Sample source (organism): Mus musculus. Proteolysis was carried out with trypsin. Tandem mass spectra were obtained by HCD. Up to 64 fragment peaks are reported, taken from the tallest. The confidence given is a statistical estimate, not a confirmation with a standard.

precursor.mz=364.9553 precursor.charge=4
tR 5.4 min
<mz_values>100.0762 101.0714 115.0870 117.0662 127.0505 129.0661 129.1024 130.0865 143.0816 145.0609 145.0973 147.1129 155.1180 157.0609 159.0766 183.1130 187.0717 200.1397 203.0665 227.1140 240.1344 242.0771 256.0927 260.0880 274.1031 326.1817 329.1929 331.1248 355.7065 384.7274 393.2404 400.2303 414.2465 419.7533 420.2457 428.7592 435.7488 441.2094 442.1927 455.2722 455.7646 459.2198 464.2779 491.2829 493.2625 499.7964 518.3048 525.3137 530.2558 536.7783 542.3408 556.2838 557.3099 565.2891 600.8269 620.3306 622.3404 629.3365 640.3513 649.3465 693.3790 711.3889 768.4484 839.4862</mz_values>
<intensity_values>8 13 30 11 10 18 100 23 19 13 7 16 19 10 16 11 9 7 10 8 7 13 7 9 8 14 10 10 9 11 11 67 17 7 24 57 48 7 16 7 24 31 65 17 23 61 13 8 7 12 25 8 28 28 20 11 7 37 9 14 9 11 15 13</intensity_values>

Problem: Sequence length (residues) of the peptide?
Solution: Residue count: 15.

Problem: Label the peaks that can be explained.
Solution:
- 147.1129: y1 +K
- 145.0973: y3++ +AA
- 542.3408: y5 +PR
- 393.2404: y7++ +SR
- 428.7592: y8++ +A
- 464.2779: y9++ +A
- 499.7964: y10++ +A
- 557.3099: y11++ +D
- 600.8269: y12++ +S
- 629.3365: y13++ +G
- 200.1397: b2 +KA
- 459.2198: b5 +GSD
- 530.2558: b6 +A
- 620.3306: b13++
- 129.1024: y1-H2O
- 130.0865: y1-NH3
- 525.3137: y5-NH3
- 768.4484: y7-NH3
- 384.7274: y7-NH3++
- 839.4862: y8-NH3
- 419.7533: y8-H2O++
- 420.2457: y8-NH3++
- 455.2722: y9-H2O++
- 455.7646: y9-NH3++
- 491.2829: y10-NH3++
- 183.1130: b2-NH3
- 240.1344: b3-NH3
- 326.1817: b4-H2O
- 441.2094: b5-H2O
- 442.1927: b5-NH3
- 101.0714: internal AG-CO
- 115.0870: internal AA-CO
- 117.0662: internal GS-CO
- 127.0505: internal GS-H2O
- 129.0661: internal AG
- 143.0816: internal AA
- 145.0609: internal GS
- 159.0766: internal AS
- 187.0717: internal DA
- 203.0665: internal SD
- 242.0771: internal GSD-H2O
- 256.0927: internal SDA-H2O
- 260.0880: internal GSD
- 274.1031: internal SDA
- 331.1248: internal AGSD

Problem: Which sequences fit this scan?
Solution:
1) KAGSDAAASRPRAAK - 0.99

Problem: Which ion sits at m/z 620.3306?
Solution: Peak at m/z 620.3306, assigned b13++: the first 13 residues (KAGSDAAASRPRA), charge 2+.

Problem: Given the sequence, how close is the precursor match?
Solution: The computed m/z is 364.9549; the error is therefore +1.0 ppm.

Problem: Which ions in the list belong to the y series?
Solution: y1, y3, y5, y7, y8, y9, y10, y11, y12 and y13.